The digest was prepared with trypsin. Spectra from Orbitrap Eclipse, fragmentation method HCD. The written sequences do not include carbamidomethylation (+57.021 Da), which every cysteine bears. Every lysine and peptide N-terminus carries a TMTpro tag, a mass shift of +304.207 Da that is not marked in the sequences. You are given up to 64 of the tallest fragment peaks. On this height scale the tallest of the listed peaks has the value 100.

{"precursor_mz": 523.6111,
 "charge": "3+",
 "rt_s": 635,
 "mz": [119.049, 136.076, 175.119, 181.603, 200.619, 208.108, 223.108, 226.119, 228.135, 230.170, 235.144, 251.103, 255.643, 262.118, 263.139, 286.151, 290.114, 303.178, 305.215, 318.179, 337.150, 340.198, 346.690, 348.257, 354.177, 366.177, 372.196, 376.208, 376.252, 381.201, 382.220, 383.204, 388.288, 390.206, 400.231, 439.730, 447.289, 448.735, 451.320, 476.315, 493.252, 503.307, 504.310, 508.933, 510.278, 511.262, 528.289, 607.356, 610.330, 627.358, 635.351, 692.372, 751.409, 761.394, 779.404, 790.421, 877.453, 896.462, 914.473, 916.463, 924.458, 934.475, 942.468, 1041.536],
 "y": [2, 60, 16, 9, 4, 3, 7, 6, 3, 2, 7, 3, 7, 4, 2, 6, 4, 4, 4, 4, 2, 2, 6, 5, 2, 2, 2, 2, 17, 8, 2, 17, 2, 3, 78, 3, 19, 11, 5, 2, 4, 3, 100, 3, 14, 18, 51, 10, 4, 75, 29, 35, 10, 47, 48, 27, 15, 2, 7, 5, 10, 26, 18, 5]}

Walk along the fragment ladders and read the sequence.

For the precursor at m/z 523.6111 in charge state 3+, the neutral mass is 1567.811 Da.

Start at 19.018 (water plus a proton) and follow the y series from the C-terminus:
y1 175.119: +156.101 = R
y2 303.178: +128.059 = Q
y3 400.231: +97.053 = P
y4 528.289: +128.058 = Q
y5 627.358: +99.069 = V
y6 790.421: +163.063 = Y
y7 877.453: +87.032 = S
y8 934.475: +57.022 = G
Last y ion to MH+: 634.34 = an unassigned stretch

b ions: N-terminus first, starting mass one proton (1.007):
b1 376.252: +375.245 = A with the terminal +304.21
b2 447.289: +71.037 = A
b3 504.310: +57.021 = G
b4 635.351: +131.041 = M
b5 692.372: +57.021 = G
b6 779.404: +87.032 = S
b7 942.468: +163.064 = Y
b8 1041.536: +99.068 = V

Calculated mass 1567.810 Da; matched peptide AAGMGSYVQPQR.

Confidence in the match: 99%
Peak labels: 136.076 -> imm. Y, 175.119 -> y1, 200.619 -> y3++, 223.108 -> internal SY-CO, 226.119 -> internal QP, 228.135 -> internal VQ, 235.144 -> internal YV-CO, 251.103 -> internal SY, 263.139 -> internal YV, 286.151 -> y2-NH3, 303.178 -> y2, 305.215 -> tag ion, 348.257 -> a1, 354.177 -> internal QPQ, 376.252 -> b1, 382.220 -> y3-H2O, 383.204 -> y3-NH3, 400.231 -> y3, 447.289 -> b2, 476.315 -> a3, 504.310 -> b3, 510.278 -> y4-H2O, 511.262 -> y4-NH3, 528.289 -> y4, 607.356 -> a4, 610.330 -> y5-NH3, 627.358 -> y5, 635.351 -> b4, 692.372 -> b5, 751.409 -> a6, 761.394 -> b6-H2O, 779.404 -> b6, 790.421 -> y6, 877.453 -> y7, 914.473 -> a7, 916.463 -> y8-H2O, 924.458 -> b7-H2O, 934.475 -> y8, 942.468 -> b7, 1041.536 -> b8